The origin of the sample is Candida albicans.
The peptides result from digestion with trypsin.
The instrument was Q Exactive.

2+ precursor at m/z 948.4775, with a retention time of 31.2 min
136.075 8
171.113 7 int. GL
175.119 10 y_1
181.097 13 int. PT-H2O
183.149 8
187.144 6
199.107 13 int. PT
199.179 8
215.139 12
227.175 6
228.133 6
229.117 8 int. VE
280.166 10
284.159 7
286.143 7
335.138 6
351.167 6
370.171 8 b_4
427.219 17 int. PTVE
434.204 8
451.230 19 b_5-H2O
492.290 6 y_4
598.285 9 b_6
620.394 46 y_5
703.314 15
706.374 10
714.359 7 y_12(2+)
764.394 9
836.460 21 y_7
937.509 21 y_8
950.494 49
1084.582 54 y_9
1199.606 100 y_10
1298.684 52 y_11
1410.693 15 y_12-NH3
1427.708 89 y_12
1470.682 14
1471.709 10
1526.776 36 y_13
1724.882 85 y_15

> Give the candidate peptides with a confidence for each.
#1 GNPTVEVDFTTDKGLFR | 0.99

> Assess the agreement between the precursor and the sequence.
The calculated value is m/z 948.4785, and the resulting error is -1.1 ppm.

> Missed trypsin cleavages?
The peptide has 1, after K13.

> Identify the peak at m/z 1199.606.
Identity of m/z 1199.606: y_10 - the last 10 residues (DFTTDKGLFR), charge 1+.